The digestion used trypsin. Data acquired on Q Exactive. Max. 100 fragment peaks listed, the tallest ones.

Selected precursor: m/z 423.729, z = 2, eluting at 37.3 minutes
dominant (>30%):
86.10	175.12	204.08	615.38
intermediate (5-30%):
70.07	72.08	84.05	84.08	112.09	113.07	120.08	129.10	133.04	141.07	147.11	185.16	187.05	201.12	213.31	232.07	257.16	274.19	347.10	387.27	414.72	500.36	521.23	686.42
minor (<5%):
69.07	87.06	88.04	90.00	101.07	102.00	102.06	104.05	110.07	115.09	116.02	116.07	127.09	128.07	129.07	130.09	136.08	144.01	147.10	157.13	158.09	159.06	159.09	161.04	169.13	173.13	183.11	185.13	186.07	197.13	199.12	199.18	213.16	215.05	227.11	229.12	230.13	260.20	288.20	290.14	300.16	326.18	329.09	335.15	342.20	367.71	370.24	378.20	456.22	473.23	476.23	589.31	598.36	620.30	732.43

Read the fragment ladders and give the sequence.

Precursor m/z = 423.729, charge = 2+, neutral mass = 845.443 Da.

y ions: C-terminus first, starting mass water plus a proton (19.018):
y1 175.12: +156.10 = R
y2 274.19: +99.07 = V
y3 387.27: +113.08 = L/I
y4 500.36: +113.09 = L/I
y5 615.38: +115.02 = D
y6 686.42: +71.04 = A
Subtract the last y ion from the whole peptide (MH+): 160.03 = C(+57.02)

For the b series, read from the N-terminus and start from a proton (1.007):
b2 232.07: +231.06 = possibly A + C(+57.02) (order not shown)
b3 347.10: +115.03 = D

Record: peptide C[+57.0215]ADILVR, matched; mass 845.443 Da, calculated. The ladders do not distinguish L from I.

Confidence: near certain
Ions assigned: 175.12 -> y1 | 274.19 -> y2 | 387.27 -> y3 | 500.36 -> y4 | 615.38 -> y5 | 686.42 -> y6 | 232.07 -> b2 | 347.10 -> b3 | 158.09 -> y1-NH3 | 257.16 -> y2-NH3 | 370.24 -> y3-NH3 | 329.09 -> b3-H2O | 133.04 -> a1 | 204.08 -> a2 | 414.72 -> precursor-H2O++ | 185.16 -> internal LV-CO | 201.12 -> internal DI-CO | 213.16 -> internal LV | 229.12 -> internal DI | 300.16 -> internal ADI | 342.20 -> internal DIL | 72.08 -> immonium V | 86.10 -> immonium L/I | 88.04 -> immonium D | 112.09 -> immonium R-NH3